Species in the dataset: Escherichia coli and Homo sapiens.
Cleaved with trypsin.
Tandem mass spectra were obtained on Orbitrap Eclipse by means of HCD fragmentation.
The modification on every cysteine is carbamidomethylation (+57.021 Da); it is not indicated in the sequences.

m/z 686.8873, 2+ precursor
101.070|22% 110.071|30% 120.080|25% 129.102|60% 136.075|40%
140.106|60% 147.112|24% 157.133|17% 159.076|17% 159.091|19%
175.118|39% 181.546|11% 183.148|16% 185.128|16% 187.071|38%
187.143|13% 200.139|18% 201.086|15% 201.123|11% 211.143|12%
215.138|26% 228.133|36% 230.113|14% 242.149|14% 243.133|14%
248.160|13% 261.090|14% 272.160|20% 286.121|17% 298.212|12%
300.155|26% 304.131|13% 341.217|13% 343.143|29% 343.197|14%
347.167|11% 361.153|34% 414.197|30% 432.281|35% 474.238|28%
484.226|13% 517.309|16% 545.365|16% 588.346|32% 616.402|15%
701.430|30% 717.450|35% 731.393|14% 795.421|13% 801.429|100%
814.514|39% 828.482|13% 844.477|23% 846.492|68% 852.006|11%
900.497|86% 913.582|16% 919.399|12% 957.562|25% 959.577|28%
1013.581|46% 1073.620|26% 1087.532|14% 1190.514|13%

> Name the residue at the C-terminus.
Lysine, written K.

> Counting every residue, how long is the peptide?
The peptide is 12 residues long.

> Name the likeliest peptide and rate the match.
* DALNIETAIK[Propionyl]TK, high

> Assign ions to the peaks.
129.102 -> y1-H2O+, 147.112 -> y1+, 159.076 -> a2+, 187.071 -> b2+, 248.160 -> y2+, 272.160 -> a3+, 300.155 -> b3+, 341.217 -> internal-LNI, 414.197 -> b4+, 432.281 -> y3+, 545.365 -> y4+, 616.402 -> y5+, 717.450 -> y6+, 828.482 -> y7-H2O+, 846.492 -> y7+, 959.577 -> y8+, 1073.620 -> y9+

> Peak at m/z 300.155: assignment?
It is b3+ at m/z 300.155: the first 3 residues (DAL), charge 1+.

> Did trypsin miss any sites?
No site was missed.